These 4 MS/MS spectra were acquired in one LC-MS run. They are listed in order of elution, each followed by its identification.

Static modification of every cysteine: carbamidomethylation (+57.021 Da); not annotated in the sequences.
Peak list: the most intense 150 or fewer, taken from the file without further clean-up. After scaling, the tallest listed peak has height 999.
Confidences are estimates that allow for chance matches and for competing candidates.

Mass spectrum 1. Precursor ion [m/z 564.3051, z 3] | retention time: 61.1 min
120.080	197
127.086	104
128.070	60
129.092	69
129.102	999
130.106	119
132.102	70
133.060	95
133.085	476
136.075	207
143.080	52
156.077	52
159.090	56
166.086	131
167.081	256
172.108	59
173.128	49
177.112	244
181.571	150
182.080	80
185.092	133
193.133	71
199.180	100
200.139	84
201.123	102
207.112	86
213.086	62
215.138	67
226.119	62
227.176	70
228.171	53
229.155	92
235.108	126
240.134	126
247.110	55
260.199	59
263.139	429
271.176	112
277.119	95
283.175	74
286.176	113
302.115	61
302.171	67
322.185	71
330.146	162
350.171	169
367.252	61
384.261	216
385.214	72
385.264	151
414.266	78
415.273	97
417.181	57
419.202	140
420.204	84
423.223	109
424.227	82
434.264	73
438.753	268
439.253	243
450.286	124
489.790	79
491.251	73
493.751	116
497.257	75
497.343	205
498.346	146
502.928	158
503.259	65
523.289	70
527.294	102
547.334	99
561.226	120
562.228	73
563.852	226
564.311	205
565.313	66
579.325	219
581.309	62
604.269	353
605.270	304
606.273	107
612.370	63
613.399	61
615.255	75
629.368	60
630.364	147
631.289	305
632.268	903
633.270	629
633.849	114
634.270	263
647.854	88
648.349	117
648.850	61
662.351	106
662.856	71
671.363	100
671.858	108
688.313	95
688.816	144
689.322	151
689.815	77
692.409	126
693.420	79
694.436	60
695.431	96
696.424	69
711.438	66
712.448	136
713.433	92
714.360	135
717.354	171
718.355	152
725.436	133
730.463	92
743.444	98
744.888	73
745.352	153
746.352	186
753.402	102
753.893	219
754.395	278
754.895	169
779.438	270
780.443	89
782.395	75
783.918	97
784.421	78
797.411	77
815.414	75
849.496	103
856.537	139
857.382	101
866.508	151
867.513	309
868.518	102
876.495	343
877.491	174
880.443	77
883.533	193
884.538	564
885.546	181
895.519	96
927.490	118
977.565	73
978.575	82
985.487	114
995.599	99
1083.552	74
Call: KDLELDTPSIEKRF, probability 99%
Fragment assignments: 876.495 -> y7+ | 754.395 -> b13-H2O++ | 779.438 -> y6+ | 438.753 -> y7++ | 439.253 -> y7++ M+1 | 579.325 -> y4+ | 120.080 -> Imm-F | 877.491 -> y7+ M+1 | 754.895 -> b13-H2O++ M+1 | 714.360 -> b6+ | 166.086 -> y1+ | 692.409 -> y5+ | 450.286 -> y3+ | 780.443 -> y6+ M+1 | 797.411 -> b7-H2O+ | 815.414 -> b7+ | 491.251 -> b9-H2O++ | 322.185 -> y2+ | 226.119 -> b2-H2O+
Likely also present: DDRSSAIPDFRDPQKVKEF (4+), giving 423.223 -> y3+ | 561.226 -> b5+ | 632.268 -> b6+ | 745.352 -> b7+

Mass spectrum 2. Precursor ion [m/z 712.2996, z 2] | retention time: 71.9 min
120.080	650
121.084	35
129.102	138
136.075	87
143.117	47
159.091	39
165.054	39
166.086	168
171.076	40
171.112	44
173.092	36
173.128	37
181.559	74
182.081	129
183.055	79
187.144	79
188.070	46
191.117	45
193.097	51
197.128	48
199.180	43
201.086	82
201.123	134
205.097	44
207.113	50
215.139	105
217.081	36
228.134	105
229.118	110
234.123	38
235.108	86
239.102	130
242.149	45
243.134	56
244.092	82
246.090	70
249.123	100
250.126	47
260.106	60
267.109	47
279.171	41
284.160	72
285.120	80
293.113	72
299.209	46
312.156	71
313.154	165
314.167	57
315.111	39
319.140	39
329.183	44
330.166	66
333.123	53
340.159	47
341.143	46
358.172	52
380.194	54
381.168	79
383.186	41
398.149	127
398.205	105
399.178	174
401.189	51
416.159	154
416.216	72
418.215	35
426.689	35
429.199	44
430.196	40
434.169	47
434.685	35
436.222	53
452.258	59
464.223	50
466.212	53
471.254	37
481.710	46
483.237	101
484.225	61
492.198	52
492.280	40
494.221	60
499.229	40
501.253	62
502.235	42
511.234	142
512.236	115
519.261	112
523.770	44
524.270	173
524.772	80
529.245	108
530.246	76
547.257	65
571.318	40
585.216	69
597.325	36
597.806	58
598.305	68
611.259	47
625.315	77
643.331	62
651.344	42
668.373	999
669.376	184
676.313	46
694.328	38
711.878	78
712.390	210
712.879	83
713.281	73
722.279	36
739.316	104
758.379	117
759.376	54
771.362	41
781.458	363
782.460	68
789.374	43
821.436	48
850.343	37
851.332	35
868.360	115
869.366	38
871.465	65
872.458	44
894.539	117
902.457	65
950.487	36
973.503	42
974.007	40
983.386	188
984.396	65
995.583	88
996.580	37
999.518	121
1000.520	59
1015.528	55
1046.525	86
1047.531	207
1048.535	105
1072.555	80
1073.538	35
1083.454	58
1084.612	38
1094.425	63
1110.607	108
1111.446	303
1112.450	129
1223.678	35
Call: NFHPDQEDQFF, probability 99%
Fragment assignments: 120.080 -> Imm-F | 1111.446 -> b9+ | 983.386 -> b8+ | 399.178 -> b3+ | 166.086 -> y1+ | 313.154 -> y2+ | 1112.450 -> b9+ M+1 | 868.360 -> b7+ | 739.316 -> b6+ | 381.168 -> b3-H2O+ | 585.216 -> int. PDQED | 984.396 -> b8+ M+1 | 1094.425 -> b9-NH3+ | 1083.454 -> a9+ | 492.198 -> b8++ | 611.259 -> b5+ | 341.143 -> int. PDQ | 869.366 -> b7+ M+1 | 234.123 -> a2+ | 850.343 -> b7-H2O+ | 434.685 -> b7++ | 121.084 -> Imm-F M+1 | 851.332 -> b7-NH3+

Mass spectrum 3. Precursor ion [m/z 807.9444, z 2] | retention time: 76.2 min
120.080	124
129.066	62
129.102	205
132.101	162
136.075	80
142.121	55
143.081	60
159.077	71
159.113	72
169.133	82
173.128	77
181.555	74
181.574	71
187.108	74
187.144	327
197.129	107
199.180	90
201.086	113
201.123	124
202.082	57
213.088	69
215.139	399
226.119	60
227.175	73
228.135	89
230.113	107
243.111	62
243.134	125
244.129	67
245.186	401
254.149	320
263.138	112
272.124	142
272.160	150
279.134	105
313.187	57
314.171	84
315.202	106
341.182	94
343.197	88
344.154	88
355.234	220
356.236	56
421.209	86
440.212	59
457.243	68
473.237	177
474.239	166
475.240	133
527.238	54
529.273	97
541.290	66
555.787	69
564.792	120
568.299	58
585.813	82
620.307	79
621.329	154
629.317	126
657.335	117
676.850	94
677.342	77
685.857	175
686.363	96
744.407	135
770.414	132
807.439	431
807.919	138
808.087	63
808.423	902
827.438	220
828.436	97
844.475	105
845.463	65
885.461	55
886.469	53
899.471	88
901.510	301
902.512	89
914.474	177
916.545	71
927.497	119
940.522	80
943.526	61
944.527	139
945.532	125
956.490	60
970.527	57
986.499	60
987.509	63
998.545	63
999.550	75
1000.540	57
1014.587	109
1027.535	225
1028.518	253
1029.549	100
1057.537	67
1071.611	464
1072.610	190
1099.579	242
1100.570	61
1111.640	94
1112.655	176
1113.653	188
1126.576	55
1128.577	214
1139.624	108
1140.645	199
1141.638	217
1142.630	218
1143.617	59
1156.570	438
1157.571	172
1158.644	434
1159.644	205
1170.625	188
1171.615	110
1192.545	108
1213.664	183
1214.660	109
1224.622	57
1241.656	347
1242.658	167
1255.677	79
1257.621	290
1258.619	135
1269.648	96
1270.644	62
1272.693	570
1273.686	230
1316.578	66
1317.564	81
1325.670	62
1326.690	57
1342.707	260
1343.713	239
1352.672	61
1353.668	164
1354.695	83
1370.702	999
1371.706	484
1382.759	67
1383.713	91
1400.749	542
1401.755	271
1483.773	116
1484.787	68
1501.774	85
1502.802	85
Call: ITGANSGLGRATAAELL, probability 99%
Fragment assignments: 1370.702 -> b15+ | 1272.693 -> y13+ | 1400.749 -> y15+ | 1371.706 -> b15+ M+1 | 1071.611 -> y11+ | 1158.644 -> y12+ | 245.186 -> y2+ | 215.139 -> b2+ | 1241.656 -> b14+ | 187.144 -> a2+ | 254.149 -> b3-H2O+ | 901.510 -> y9+ | 1401.755 -> y15+ M+1 | 1342.707 -> a15+ | 1099.579 -> b12+ | 1343.713 -> a15+ M+1 | 1273.686 -> y13+ M+1 | 1142.630 -> a13+ | 1141.638 -> y12-H2O+ M+1 | 1159.644 -> y12+ M+1 | 1140.645 -> y12-H2O+ | 1072.610 -> y11+ M+1 | 1170.625 -> b13+ | 1213.664 -> a14+ | 685.857 -> b15++ | 1242.658 -> b14+ M+1 | 1353.668 -> b15-NH3+ | 132.101 -> y1+ | 621.329 -> b14++ | 272.160 -> b3+ | 272.124 -> int. AAE | 243.134 -> int. EL | 927.497 -> b10+ | 1483.773 -> b16+ | 201.086 -> int. AE | 1014.587 -> y10+ | 1214.660 -> a14+ M+1 | 197.129 -> b2-H2O+ | 230.113 -> int. TGA | 315.202 -> a4+ | 844.475 -> y8+ | 686.363 -> b15++ M+1 | 676.850 -> b15-H2O++ | 1383.713 -> y15-NH3+ | 902.512 -> y9+ M+1 | 228.135 -> int. GLG | 343.197 -> b4+ | 344.154 -> int. TGAN | 1501.774 -> y16+ | 314.171 -> int. AEL | 585.813 -> b13++ | 1255.677 -> y13-NH3+ | 677.342 -> b15-NH3++ | 999.550 -> b11+ M+1 | 227.175 -> y2-H2O+ | 159.077 -> int. TG | 457.243 -> b5+ | 1484.787 -> b16+ M+1 | 244.129 -> int. ATA | 541.290 -> b12-H2O++ | 998.545 -> b11+ | 129.066 -> int. GA | 243.111 -> int. GAN | 1352.672 -> b15-H2O+ | 143.081 -> int. AA | 226.119 -> int. ATA-H2O | 440.212 -> b5-NH3+ | 202.082 -> int. NS | 1326.690 -> y14-NH3+ | 1224.622 -> b14-NH3+ | 527.238 -> b6-NH3+

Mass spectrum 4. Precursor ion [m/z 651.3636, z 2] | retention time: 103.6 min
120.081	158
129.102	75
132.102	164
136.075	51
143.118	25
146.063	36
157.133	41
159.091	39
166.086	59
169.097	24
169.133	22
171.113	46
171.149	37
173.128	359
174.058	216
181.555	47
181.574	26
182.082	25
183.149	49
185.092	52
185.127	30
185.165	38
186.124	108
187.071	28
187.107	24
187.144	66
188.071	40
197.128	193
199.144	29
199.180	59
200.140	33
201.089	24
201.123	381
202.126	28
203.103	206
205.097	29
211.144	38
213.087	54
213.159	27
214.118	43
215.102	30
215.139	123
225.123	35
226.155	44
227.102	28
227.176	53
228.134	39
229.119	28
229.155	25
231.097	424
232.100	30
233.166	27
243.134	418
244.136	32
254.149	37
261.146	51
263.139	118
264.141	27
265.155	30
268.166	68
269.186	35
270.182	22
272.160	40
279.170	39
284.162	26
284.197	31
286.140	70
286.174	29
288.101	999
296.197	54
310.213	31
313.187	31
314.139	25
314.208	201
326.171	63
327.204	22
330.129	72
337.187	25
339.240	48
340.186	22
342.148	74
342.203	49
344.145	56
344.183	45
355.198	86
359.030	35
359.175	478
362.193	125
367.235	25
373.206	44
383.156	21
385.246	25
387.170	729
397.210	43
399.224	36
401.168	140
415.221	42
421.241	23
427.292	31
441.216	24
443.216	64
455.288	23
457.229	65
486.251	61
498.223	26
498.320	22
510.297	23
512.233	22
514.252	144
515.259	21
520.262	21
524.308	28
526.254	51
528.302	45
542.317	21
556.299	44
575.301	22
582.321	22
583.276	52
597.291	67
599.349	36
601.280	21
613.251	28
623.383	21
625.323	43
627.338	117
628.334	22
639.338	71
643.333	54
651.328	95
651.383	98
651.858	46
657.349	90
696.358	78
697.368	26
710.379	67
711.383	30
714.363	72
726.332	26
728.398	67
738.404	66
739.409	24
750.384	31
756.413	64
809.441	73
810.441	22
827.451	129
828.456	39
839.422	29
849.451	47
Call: SLILDDVAITEL, probability 99%
Fragment assignments: 243.134 -> y2-H2O+ | 201.123 -> b2+ | 173.128 -> a2+ | 314.208 -> b3+ | 132.102 -> y1+ | 401.168 -> int. DDVA | 827.451 -> b8+ | 362.193 -> y3+ | 657.349 -> b6+ | 809.441 -> b8-H2O+ | 330.129 -> int. DDV | 639.338 -> b6-H2O+ | 286.140 -> int. DVA | 268.166 -> int. AIT-H2O | 738.404 -> b7-H2O+ | 457.229 -> int. ILDD | 443.216 -> int. LDDV | 756.413 -> b7+ | 344.145 -> int. LDD | 296.197 -> b3-H2O+ | 261.146 -> y2+ | 342.203 -> int. ILD | 344.183 -> y3-H2O+ | 528.302 -> y5-H2O+ | 415.221 -> int. AITE | 828.456 -> b8+ M+1 | 399.224 -> int. DVAI | 244.136 -> y2-H2O+ M+1 | 284.197 -> int. VAI | 427.292 -> b4+ | 286.174 -> int. AIT | 202.126 -> b2+ M+1 | 524.308 -> b5-H2O+ | 385.246 -> int. VAIT | 739.409 -> b7-H2O+ M+1 | 455.288 -> int. LILD | 810.441 -> b8-H2O+ M+1 | 542.317 -> b5+

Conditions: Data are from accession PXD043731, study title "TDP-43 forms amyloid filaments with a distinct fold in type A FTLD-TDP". The sample comes from Homo sapiens. The sample was digested using chymotrypsin. Peptides were fragmented with HCD and the spectra were recorded on Orbitrap Eclipse.